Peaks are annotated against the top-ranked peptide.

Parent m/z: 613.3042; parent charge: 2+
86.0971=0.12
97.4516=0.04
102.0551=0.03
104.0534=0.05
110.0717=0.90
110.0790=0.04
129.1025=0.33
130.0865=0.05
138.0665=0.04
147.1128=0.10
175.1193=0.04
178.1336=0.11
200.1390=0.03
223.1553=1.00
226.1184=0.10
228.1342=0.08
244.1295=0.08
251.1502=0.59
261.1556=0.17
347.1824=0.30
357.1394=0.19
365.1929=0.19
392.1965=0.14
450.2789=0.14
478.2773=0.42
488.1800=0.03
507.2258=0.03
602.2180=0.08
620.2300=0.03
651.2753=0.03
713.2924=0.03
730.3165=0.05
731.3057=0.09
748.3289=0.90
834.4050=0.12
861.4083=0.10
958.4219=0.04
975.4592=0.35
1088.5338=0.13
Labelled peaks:
147.1128 y1 +K
261.1556 y2 +N
392.1965 y3 +M
507.2258 y4 +D
651.2753 y6 +SG
748.3289 y7 +P
861.4083 y8 +I
975.4592 y9 +N
1088.5338 y10 +I
251.1502 b2 +HI
365.1929 b3 +N
478.2773 b4 +I
834.4050 b8
129.1025 y1-H2O
130.0865 y1-NH3
244.1295 y2-NH3
730.3165 y7-H2O
731.3057 y7-NH3
958.4219 y9-NH3
347.1824 b3-H2O
223.1553 a2
450.2789 a4
200.1390 int(IN-CO)
228.1342 int(IN)
357.1394 int(PSGD)
488.1800 int(PSGDM)
86.0971 imm. L/I
104.0534 imm. M
110.0717 imm. H
Peptide: HINIPSGDMNK (99%)
Formula: C51H84N16O17S
Precursor error: +1.4 ppm
Explained intensity: 92%
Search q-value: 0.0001
Order taken from the database: S6-G7

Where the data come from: The peptides result from digestion with trypsin. Recorded on Q Exactive Plus.